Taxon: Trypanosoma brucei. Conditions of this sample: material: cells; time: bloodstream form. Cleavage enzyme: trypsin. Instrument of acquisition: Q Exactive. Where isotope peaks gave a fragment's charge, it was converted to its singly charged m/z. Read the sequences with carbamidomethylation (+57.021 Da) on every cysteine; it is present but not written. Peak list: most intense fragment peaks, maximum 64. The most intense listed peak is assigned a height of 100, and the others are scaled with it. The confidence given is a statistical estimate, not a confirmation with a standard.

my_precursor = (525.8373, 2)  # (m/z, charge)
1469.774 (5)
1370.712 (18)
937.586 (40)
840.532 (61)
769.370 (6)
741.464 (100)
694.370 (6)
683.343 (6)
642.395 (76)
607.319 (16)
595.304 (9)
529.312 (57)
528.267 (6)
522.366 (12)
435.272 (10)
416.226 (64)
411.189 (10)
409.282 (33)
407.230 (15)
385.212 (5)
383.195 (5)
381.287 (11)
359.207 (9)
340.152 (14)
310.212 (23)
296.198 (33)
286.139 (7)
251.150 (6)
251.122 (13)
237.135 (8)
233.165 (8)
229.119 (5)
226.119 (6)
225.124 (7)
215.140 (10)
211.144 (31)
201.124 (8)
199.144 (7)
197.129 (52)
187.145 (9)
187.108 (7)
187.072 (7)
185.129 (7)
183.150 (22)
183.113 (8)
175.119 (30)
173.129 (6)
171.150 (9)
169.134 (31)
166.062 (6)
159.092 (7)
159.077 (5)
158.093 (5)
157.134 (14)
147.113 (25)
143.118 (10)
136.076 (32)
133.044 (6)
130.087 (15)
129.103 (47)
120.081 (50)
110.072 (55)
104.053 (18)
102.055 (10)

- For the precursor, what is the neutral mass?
  1049.660 Da, found by subtracting 1.00728 from the m/z and multiplying the difference by 2.

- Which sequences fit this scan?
  LPVVLLGPSR
ID confidence: confident, 99%

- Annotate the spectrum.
  y1 at 175.119, y3 at 359.207, y4 at 416.226, y5 at 529.312, y6 at 642.395, y7 at 741.464, y8 at 840.532, y9 at 937.586, b2 at 211.144, b3 at 310.212, b4 at 409.282, b5 at 522.366, y1-NH3 at 158.093, a2 at 183.150, a4 at 381.287, int(PV-CO) at 169.134, int(VV-CO) at 171.150, int(PV) at 197.129, int(VV) at 199.144, int(PVV) at 296.198

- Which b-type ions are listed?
  b2, b3, b4 and b5.

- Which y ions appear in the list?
  y1, y3, y4, y5, y6, y7, y8 and y9.